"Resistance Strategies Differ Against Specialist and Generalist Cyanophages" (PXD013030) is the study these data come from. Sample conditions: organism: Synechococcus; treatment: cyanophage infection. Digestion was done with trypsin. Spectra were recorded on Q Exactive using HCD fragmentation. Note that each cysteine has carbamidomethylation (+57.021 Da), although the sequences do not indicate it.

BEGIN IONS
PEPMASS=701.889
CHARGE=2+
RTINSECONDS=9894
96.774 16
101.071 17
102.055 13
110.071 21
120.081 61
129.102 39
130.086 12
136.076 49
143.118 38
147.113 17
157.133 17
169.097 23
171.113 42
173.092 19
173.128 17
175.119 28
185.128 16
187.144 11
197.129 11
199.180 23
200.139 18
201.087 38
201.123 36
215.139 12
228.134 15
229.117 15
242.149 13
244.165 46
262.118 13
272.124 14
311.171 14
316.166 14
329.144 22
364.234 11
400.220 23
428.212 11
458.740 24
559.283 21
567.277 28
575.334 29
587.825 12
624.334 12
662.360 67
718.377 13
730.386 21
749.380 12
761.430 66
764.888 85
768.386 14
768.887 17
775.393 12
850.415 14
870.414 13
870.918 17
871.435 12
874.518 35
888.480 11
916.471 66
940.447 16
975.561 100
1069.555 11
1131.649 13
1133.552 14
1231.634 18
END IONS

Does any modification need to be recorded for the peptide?
No, there is none to report.

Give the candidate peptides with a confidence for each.
AEAGVTLVSPFVGR
Probability correct: 0.99

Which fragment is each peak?
* 102.055 = Imm-E
* 120.081 = Imm-F
* 173.092 = a2
* 175.119 = y1
* 201.087 = b2
* 228.134 = int(AGV)
* 272.124 = b3
* 329.144 = b4
* 400.220 = a5
* 428.212 = b5
* 575.334 = y5
* 624.334 = b7-H2O
* 662.360 = y6
* 761.430 = y7
* 874.518 = y8
* 975.561 = y9
* 1131.649 = y11

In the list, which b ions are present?
b2, b3, b4 and b5.

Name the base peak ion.
Ion: y9. m/z: 975.561. Corresponds to the last 9 residues (TLVSPFVGR), charge 1+.